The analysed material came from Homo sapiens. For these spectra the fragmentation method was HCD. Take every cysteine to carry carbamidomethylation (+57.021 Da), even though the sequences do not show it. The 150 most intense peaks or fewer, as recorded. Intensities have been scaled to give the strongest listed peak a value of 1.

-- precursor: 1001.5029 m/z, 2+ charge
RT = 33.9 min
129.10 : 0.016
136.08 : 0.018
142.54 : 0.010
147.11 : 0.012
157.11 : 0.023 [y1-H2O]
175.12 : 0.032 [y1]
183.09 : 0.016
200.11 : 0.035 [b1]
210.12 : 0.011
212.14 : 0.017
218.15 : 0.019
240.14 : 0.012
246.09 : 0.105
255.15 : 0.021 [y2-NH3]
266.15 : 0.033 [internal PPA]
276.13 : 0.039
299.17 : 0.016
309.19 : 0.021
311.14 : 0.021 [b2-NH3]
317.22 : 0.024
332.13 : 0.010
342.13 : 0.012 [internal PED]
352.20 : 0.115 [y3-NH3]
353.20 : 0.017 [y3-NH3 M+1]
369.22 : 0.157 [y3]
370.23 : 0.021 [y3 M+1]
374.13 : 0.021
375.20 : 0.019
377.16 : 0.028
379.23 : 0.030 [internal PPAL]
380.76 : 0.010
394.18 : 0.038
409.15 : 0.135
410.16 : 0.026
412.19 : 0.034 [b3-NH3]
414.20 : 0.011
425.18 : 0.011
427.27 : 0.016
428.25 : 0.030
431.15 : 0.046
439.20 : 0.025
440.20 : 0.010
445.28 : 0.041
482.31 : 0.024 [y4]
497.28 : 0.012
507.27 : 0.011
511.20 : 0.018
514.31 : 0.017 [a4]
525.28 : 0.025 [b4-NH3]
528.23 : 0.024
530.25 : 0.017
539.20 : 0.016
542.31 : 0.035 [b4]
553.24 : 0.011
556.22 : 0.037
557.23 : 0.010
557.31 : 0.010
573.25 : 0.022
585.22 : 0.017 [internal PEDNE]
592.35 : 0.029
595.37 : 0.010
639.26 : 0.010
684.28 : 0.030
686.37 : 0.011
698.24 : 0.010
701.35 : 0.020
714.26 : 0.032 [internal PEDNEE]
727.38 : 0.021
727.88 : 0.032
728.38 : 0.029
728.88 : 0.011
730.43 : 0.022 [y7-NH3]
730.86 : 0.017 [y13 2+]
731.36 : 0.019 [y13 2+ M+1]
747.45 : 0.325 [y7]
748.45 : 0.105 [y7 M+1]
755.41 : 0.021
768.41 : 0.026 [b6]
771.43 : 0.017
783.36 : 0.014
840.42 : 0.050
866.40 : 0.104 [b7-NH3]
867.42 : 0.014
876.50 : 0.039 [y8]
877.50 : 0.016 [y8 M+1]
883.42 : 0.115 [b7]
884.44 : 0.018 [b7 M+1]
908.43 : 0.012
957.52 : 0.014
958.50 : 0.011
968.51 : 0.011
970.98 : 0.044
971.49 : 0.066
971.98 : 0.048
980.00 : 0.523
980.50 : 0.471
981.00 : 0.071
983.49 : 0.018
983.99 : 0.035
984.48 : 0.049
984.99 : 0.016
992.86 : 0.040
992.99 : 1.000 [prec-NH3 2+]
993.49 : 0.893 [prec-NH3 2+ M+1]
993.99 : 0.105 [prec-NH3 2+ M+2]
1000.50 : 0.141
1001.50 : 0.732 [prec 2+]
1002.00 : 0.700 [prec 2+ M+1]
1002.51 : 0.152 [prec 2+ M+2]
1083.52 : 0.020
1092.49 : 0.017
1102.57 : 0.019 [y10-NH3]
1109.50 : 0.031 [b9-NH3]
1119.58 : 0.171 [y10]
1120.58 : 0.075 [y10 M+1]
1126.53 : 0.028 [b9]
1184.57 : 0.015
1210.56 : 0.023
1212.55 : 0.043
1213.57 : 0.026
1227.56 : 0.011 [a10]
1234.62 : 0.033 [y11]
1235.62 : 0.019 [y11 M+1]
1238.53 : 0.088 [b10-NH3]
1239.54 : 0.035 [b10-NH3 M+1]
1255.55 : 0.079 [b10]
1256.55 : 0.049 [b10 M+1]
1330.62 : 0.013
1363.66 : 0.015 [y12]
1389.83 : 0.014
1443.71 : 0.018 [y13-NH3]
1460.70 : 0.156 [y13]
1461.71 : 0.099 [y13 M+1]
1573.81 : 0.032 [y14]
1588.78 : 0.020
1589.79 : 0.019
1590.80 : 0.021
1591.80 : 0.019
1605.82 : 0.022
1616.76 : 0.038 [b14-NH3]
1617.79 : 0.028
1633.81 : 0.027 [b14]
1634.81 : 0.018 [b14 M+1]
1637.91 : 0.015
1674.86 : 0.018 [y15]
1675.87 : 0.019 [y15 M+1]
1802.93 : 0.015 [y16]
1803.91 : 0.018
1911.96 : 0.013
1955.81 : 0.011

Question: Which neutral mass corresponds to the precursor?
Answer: The neutral mass is 2000.991 Da, from (m/z − 1.00728) × 2.

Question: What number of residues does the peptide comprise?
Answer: Residues: 17.

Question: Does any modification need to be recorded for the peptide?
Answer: Yes, it carries carbamylation on the N-terminus.

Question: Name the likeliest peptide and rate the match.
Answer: (+43.01)-RQTLPEDNEEPPALPPR, 99%

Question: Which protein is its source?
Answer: Hematopoietic lineage cell-specific protein (HCLS1, P14317), residues 331 to 347.

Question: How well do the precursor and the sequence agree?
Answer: The deviation from the calculated m/z of 1001.5031 is -0.2 ppm.

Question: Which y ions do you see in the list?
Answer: y1, y3, y4, y7, y8, y10, y11, y12, y13, y14, y15 and y16.